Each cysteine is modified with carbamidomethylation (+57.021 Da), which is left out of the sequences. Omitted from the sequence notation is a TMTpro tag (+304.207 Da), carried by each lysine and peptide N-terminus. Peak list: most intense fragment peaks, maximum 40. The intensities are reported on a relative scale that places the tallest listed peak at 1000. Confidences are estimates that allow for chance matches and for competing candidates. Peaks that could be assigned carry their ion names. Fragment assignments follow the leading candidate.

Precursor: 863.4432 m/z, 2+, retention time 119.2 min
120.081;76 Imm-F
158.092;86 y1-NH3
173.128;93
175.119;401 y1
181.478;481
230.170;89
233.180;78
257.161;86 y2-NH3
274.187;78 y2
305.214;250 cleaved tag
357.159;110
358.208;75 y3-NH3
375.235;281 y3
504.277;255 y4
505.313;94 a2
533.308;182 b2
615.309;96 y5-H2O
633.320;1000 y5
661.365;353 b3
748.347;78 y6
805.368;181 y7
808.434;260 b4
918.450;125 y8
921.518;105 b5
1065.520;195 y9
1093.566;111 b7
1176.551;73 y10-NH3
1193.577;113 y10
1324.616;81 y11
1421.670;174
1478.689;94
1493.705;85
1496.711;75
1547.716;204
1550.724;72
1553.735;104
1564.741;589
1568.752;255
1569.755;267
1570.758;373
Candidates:
1. PMQFLGDEETVR, probability 99%
PTMs: only the fixed ones | Monoisotopic mass: 1724.8728 Da | Explained intensity: 60% | Bonds covered: 11 of 11 | Measured neutral mass: 1724.872 Da | Residues the ladder does not order: none

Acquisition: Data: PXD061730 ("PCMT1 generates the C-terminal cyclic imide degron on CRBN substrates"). Species listed for the study: Homo sapiens and Mus musculus. Recorded for this sample: run type: fraction series; material: hippocampus; tmt channels: wild type and Crbn knockout mice (4 each); fraction: 4. The peptides result from digestion with trypsin. Instrument = Orbitrap Eclipse; fragmentation = HCD.